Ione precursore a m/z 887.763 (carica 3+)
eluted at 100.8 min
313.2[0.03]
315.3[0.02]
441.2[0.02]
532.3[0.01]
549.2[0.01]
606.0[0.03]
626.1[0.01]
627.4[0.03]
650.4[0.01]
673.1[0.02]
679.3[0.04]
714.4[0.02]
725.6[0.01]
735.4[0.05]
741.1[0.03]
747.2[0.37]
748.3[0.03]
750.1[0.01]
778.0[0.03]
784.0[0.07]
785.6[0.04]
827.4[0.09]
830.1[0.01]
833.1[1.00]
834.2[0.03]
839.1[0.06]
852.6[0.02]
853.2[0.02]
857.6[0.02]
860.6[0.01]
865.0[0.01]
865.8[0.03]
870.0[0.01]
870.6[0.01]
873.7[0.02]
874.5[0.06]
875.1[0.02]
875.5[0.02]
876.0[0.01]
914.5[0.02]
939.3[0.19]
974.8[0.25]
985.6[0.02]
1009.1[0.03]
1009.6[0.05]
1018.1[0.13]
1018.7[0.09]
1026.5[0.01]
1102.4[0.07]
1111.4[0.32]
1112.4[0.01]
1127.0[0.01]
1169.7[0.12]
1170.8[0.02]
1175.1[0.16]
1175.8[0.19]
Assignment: [TMTpro]-VQHAPPEM[Oxidation]GPQPSAEASWQFF
Reliability: low, 50%
Competing matches: [TMTpro]-VQHAP[Oxidation]PEMGPQPSAEASWQFF - very low, 20%; [TMTpro]-VQHAPPEMGP[Oxidation]QPSAEASWQFF - very low, 15%; [TMTpro]-VQHAPP[Oxidation]EMGPQPSAEASWQFF - very low, 15%
Same sequence; the site is what is uncertain.
Protein: S-arrestin (Sag, P20443)
Protein positions: 178-198
Organism: Mus musculus
Neutral mass: 2660.267 Da
Peak labels, taking the likeliest candidate: 313.2 y2, 606.0 b8^2, 627.4 y4, 714.4 y5, 747.2 b11^2, 785.6 y6, 839.1 b13^2, 874.5 b14^2, 939.3 b15^2, 974.8 b16^2, 1018.1 b17^2, 1111.4 b18^2, 1169.7 y10, 1170.8 y10 iso1, 1175.1 b19^2

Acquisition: The sample derives from Mus musculus. Conditions of this sample: material: retina; mixed conditions: nine mouse strains at 4, 12 and 18 months, both sexes, plus pooled carrier channel. Digestion was done with trypsin. MS/MS on Orbitrap Eclipse, fragmentation by CID. The fragment scans are low resolution (about ±0.5 m/z).